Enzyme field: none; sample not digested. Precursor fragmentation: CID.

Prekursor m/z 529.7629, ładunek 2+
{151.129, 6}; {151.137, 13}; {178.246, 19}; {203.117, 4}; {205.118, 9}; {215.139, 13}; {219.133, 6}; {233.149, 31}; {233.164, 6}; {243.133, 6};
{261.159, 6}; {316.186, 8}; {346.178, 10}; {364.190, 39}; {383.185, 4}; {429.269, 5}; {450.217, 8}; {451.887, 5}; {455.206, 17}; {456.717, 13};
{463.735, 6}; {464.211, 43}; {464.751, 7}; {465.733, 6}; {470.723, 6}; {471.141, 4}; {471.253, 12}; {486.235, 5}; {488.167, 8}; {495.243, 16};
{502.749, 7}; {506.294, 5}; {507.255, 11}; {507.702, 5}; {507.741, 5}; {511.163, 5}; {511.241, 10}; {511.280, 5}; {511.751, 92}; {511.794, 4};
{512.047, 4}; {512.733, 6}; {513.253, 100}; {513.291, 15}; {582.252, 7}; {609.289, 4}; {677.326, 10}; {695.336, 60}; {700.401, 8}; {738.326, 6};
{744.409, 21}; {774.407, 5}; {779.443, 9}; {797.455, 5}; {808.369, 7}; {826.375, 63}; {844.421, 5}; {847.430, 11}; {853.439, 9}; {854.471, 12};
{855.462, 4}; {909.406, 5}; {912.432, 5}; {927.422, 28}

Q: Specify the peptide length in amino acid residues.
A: A total of 9 residues.

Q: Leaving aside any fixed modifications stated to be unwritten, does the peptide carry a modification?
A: No modification to report.

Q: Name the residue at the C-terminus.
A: Leucine or isoleucine, L/I.

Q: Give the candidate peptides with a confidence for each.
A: {"EHSDLIMTL": "secure, 99%"}

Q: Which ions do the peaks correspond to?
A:
233.149  y2 +TL
364.190  y3 +M
582.252  b5
695.336  b6 +I
826.375  b7 +M
927.422  b8 +T
464.211  b8++
215.139  y2-H2O
346.178  y3-H2O
774.407  y7-H2O
677.326  b6-H2O
808.369  b7-H2O
909.406  b8-H2O
455.206  b8-H2O++

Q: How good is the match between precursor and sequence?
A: The calculated value is m/z 529.7630, and the resulting error is -0.1 ppm.

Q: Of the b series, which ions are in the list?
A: b5, b6, b7 and b8.

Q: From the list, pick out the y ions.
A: y2 and y3.